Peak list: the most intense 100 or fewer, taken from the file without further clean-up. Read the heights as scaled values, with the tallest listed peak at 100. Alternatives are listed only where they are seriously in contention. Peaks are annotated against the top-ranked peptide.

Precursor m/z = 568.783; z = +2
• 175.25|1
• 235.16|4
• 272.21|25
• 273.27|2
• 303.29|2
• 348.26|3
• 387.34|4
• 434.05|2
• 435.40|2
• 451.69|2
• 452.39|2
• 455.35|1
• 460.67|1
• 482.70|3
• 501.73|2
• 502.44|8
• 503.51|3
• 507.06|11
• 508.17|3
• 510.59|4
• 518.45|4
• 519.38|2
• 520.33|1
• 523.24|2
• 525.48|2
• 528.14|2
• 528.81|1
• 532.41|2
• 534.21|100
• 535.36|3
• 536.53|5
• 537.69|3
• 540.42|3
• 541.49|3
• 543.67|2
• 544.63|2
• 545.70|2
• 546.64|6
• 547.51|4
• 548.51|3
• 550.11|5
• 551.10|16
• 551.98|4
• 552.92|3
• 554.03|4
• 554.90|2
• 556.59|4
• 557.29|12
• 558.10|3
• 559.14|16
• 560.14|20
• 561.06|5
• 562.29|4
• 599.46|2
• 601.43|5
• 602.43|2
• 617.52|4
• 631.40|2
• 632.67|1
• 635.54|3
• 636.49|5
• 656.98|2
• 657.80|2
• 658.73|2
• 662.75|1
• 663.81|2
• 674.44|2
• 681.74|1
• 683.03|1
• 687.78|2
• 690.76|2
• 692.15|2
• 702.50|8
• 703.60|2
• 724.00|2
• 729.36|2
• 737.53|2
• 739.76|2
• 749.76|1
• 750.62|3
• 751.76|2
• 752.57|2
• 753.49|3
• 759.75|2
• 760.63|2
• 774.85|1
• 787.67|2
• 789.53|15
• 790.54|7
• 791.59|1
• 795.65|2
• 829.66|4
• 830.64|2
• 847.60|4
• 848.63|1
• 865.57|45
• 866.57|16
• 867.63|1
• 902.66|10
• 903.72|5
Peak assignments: 272.21 -> y2 +PR, 387.34 -> y3 +D, 502.44 -> y4 +D, 601.43 -> y5 +V, 702.50 -> y6 +T, 789.53 -> y7 +S, 902.66 -> y8 +L, 235.16 -> b2 +YA, 348.26 -> b3 +L, 536.53 -> b5 +ST, 635.54 -> b6 +V, 750.62 -> b7 +D, 865.57 -> b8 +D, 518.45 -> b5-H2O, 617.52 -> b6-H2O, 847.60 -> b8-H2O, 560.14 -> precursor-H2O++, 503.51 -> y4 isotope, 519.38 -> b5-H2O isotope, 602.43 -> y5 isotope, 703.60 -> y6 isotope, 790.54 -> y7 isotope, 848.63 -> b8-H2O isotope, 866.57 -> b8 isotope, 903.72 -> y8 isotope
Interpretation: YALSTVDDPR
How sure: very high
Modified residues: none; Matched intensity: 40%; Backbone bonds with an ion: 7 of 9; Measured neutral mass: 1135.551 Da; Order not fixed by the main ion series: Y1-A2, P9-R10

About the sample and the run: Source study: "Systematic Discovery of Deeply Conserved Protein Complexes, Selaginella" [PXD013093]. Sample from Selaginella moellendorffii. Conditions of this sample: run type: fraction series; material: green tissue; extract: native protein extract, size exclusion chromatography; fraction: SEC fraction 23. Digest: trypsin. These spectra were measured on Orbitrap Fusion Lumos. MS2 resolution: low (0.5 m/z tolerance).